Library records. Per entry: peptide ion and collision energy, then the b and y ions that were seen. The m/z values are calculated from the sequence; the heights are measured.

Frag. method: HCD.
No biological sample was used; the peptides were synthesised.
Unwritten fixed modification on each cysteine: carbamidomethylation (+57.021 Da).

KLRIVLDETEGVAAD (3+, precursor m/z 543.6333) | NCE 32
134.0448 52 y1
205.0819 45 y2
276.1190 6 y3
419.7791 4 b7++
484.3004 4 b8++
534.8242 14 b9++
599.3455 13 b10++
610.4399 5 b5
627.8563 100 b11++
677.3904 49 b12++
712.9090 16 b13++
748.4276 3 b14++
838.5509 10 b7
967.5935 6 b8
1068.6411 3 b9
1197.6837 3 b10
1254.7052 15 b11

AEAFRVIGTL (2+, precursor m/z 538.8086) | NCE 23
132.1019 26 y1
201.0870 65 b2
233.1496 20 y2
272.1241 17 b3
290.1711 28 y3
337.6847 1 b6++
394.2267 3 b7++
403.2502 9 y7++
403.2551 9 y4
419.1925 2 b4
422.7374 4 b8++
438.7687 8 y8++
473.2613 21 b9++
502.3235 2 y5
503.2900 3 y9++
575.2936 7 b5
658.4246 13 y6
674.3621 23 b6
787.4461 93 b7
805.4930 27 y7
844.4676 29 b8
876.5302 100 y8
945.5153 39 b9
1005.5728 3 y9

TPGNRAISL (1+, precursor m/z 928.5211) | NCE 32
199.1077 10 b2
526.2732 100 b5
559.3562 15 y5
597.3104 24 b6
673.3992 18 y6
710.3944 25 b7
730.4206 54 y7
797.4265 58 b8
827.4734 60 y8